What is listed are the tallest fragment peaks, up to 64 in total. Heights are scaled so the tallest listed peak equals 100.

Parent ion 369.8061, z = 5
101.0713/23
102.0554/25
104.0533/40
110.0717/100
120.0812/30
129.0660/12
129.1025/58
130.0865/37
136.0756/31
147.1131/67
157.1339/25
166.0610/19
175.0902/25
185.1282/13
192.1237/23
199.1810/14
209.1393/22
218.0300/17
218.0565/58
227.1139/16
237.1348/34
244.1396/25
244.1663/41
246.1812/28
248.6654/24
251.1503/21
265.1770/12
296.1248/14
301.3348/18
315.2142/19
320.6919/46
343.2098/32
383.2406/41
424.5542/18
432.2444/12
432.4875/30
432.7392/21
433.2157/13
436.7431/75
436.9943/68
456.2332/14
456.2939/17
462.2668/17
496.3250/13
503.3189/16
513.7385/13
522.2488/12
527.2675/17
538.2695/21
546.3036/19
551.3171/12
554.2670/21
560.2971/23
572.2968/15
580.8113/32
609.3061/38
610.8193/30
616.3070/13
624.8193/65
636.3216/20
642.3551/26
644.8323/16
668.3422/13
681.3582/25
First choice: TSRVLQYRSEEIHVK
Probability correct: 0.99
Formula: C80H133N25O25
Mass error: +2.0 ppm
Matched intensity: 37%
Backbone bonds with an ion: 8 of 14
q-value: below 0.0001
Organism: Mus musculus
Precursor neutral mass: 1843.994 Da
Residues whose order the peaks leave open: T1-L5, Y7-S9
Explained peaks:
101.07: imm. Q
102.06: imm. E
110.07: imm. H
129.10: y1-H2O
130.09: y1-NH3
136.08: imm. Y
147.11: y1
192.12: y3 2+
246.18: y2
248.67: y4 2+
343.21: b6 2+
383.24: y3
456.29: internal SRVL
496.33: y4
546.30: b9 2+
572.30: y9-NH3 2+
580.81: y9 2+
610.82: b10 2+
636.32: y10-NH3 2+
644.83: y10 2+

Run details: The sample was taken from Mus musculus. Sample conditions: strain: C57BL/10J; extract: SDS lysate, MED FASP LysC and trypsin digest. Digestion was done with trypsin. Instrument: Q Exactive HF; fragmentation: HCD.